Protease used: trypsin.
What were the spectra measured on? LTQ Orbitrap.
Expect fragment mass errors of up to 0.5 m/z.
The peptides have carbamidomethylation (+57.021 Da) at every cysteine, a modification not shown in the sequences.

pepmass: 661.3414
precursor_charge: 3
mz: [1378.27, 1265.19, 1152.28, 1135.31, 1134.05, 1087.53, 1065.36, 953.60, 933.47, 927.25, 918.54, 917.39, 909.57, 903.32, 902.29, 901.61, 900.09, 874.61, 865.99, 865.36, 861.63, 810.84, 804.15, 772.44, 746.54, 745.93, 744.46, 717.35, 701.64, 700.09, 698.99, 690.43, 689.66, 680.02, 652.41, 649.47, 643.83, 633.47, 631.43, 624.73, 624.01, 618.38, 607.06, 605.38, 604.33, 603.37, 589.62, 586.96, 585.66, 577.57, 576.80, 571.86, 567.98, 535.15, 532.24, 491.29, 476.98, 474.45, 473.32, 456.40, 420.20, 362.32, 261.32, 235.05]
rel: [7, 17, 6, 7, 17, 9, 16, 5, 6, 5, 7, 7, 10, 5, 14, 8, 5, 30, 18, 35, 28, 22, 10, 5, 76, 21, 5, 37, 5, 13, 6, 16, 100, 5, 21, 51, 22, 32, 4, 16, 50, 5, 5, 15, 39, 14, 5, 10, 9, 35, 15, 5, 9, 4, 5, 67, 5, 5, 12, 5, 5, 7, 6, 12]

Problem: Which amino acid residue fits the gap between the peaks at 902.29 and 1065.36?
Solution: Taking the difference yields 163.07, in agreement with tyrosine (Y), residue mass 163.06.

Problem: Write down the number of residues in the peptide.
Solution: Residues: 17.

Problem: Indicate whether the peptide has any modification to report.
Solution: No, there is none to report.

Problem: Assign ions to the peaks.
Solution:
689.66  b12++
746.54  b13++
491.29  y4
604.33  y5
717.35  y6
865.36  y15-H2O++
633.47  b11++
874.61  y15++
861.63  b15++
810.84  b14++
1065.36  b9
605.38  y5 isotope
576.80  b10++
902.29  b8
235.05  b2
473.32  y4-H2O
909.57  b16-H2O++ or y16-NH3++
567.98  b10-H2O++
362.32  y3
917.39  y8
1152.28  b10
903.32  b8 isotope
474.45  y4-H2O isotope

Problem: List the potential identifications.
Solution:
1. FSPAQEELYSLILETNK (very high, 99%)

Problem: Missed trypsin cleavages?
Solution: No, none.

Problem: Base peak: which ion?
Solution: That's b12++ at m/z 689.66, in other words the first 12 residues (FSPAQEELYSLI), charge 2+.

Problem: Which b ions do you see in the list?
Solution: b2, b8, b9, b10, b11, b12, b13, b14 and b15.